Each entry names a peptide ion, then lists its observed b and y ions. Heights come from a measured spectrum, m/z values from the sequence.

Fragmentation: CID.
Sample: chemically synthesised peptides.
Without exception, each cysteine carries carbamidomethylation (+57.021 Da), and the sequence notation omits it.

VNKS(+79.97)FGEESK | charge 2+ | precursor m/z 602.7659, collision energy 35
214.119=2.0 = b2+
234.145=4.0 = y2+
342.214=4.0 = b3+
363.187=1.0 = y3+
496.210=5.0 = y8++
509.212=5.0 = b4+
549.251=4.0 = y5+
553.232=100.0 = y9++
696.320=3.0 = y6+
863.318=4.0 = y7+
971.387=1.0 = b8+
991.413=2.0 = y8+

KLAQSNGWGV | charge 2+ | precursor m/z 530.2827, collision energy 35
175.108=30.7 = y2+
242.186=23.9 = b2+
313.223=14.8 = b3+
361.187=12.5 = y3+
418.208=10.2 = y4+
441.282=30.7 = b4+
443.233=17.0 = b8++
471.743=67.0 = b9++
619.283=31.8 = y6+
642.357=12.5 = b6+
699.378=13.6 = b7+
747.342=14.8 = y7+
818.379=10.2 = y8+
885.458=100.0 = b8+
942.479=20.5 = b9+

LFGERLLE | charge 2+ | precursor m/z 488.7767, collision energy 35
148.060=5.0 = y1+
261.160=28.0 = b2+
318.181=2.0 = b3+
358.708=2.0 = b6++
415.250=14.0 = b7++
432.235=7.0 = y7++
447.224=2.0 = b4+
530.330=4.0 = y4+
603.325=2.0 = b5+
659.372=2.0 = y5+
716.394=100.0 = y6+
829.493=25.0 = b7+
863.462=6.0 = y7+

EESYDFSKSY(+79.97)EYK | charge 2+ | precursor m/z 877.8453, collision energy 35
259.092=2.0 = b2+
310.176=44.0 = y2+
346.124=1.0 = b3+
439.219=7.0 = y3+
492.707=2.0 = y7++
509.188=1.0 = b4+
566.242=34.0 = y8++
624.215=28.0 = b5+
658.740=1.0 = b10++
682.248=12.0 = y4+
705.287=25.0 = y10++
723.261=2.0 = b11++
748.803=100.0 = y11++
769.280=47.0 = y5+
771.283=3.0 = b6+
804.793=21.0 = b12++
813.324=23.0 = y12++
858.315=5.0 = b7+
897.375=15.0 = y6+
984.407=42.0 = y7+
986.410=4.0 = b8+
1073.442=3.0 = b9+
1131.476=69.0 = y8+
1246.503=27.0 = y9+
1316.472=5.0 = b10+
1409.566=10.0 = y10+
1445.514=29.0 = b11+
1496.598=5.0 = y11+
1608.578=13.0 = b12+

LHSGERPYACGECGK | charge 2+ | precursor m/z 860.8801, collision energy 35
251.150=12.0 = b2+
338.182=6.0 = b3+
364.165=30.0 = y3+
493.208=4.0 = y4+
506.254=4.0 = b9++
524.246=10.0 = b5+
550.229=21.0 = y5+
586.269=2.0 = b10++
599.261=3.0 = y10++
614.780=2.0 = b11++
663.782=3.0 = y11++
679.301=15.0 = b12++
680.347=37.0 = b6+
692.293=11.0 = y12++
710.260=27.0 = y6+
735.809=100.0 = y13++
759.317=27.0 = b13++
777.400=2.0 = b7+
781.297=23.0 = y7+
787.827=31.0 = b14++
804.338=49.0 = y14++
940.464=23.0 = b8+
944.360=2.0 = y8+
1011.501=36.0 = b9+
1041.413=40.0 = y9+
1171.531=14.0 = b10+
1197.514=23.0 = y10+
1228.553=7.0 = b11+
1326.557=2.0 = y11+
1357.595=48.0 = b12+
1383.578=18.0 = y12+
1470.610=34.0 = y13+
1517.626=4.0 = b13+
1574.647=2.0 = b14+

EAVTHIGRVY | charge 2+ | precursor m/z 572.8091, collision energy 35
182.081=8.2 = y1+
201.087=8.2 = b2+
281.150=4.1 = y2+
300.155=4.1 = b3+
372.711=28.6 = y6++
401.203=6.1 = b4+
423.235=69.4 = y7++
432.738=34.7 = b8++
437.251=53.1 = y3+
472.769=36.7 = y8++
482.272=89.8 = b9++
494.272=100.0 = y4+
508.288=20.4 = y9++
538.262=20.4 = b5+
607.356=67.3 = y5+
651.346=32.6 = b6+
708.367=8.2 = b7+
744.415=53.1 = y6+
845.463=44.9 = y7+
864.469=8.2 = b8+
944.531=6.1 = y8+
963.537=6.1 = b9+